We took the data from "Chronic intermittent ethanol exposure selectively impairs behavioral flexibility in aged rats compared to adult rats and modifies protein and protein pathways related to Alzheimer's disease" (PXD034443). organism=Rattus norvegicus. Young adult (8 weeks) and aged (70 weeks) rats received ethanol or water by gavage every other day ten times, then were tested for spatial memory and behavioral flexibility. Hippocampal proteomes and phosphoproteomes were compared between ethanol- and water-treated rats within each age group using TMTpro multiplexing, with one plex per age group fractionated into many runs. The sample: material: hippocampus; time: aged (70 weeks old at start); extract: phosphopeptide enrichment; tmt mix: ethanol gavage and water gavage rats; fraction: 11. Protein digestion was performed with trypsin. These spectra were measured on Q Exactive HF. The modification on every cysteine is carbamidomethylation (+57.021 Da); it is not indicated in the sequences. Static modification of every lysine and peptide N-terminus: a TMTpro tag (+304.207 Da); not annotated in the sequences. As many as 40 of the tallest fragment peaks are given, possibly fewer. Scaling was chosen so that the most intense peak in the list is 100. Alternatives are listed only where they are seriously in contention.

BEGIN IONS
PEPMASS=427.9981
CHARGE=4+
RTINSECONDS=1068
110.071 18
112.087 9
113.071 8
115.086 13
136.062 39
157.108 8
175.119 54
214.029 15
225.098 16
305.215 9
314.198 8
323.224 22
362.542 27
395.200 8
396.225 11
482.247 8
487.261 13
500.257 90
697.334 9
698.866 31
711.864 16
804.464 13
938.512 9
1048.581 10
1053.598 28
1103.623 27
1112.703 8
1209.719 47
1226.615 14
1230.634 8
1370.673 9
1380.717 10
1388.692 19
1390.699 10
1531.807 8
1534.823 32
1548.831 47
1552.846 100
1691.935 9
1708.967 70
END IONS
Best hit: RGSGKDSHTR, 0.60
Fragment ions: imm H (110.07); imm R-NH3 (112.09); y1-H2O (157.11); y1 (175.12); intact tag (305.22); y4-H2O (482.25); y4 (500.26); b6 (1209.72); y9-H2O (1230.63); precursor (1708.97)